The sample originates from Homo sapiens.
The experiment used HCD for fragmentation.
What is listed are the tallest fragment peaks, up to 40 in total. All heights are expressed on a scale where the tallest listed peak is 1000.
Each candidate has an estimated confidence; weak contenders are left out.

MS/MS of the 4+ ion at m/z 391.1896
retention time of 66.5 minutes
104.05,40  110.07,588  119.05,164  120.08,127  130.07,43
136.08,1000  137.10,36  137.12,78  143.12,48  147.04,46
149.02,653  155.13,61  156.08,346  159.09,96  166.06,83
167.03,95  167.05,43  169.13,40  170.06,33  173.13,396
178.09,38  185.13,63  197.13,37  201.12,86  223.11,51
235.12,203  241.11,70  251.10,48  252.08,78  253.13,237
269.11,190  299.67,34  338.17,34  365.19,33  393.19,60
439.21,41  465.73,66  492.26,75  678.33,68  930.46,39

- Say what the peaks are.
  M immonium = 104.05, H immonium = 110.07, Y immonium = 136.08, y1 = 156.08, W immonium = 159.09, int SI-28 = 173.13, int SI = 201.12, a2 = 223.11, y2-18 = 235.12, int MH-28 = 241.11, b2 = 251.10, y2 = 253.13, int MH = 269.11, y5^2 = 338.17, int HPGT = 393.19, y3 = 439.21, y8^2 = 465.73, int PGTHV = 492.26, int PGTHVW = 678.33, y8 = 930.46

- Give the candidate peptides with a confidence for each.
  YSIMHPGTHVWPH
Estimated confidence: confident
Next best: -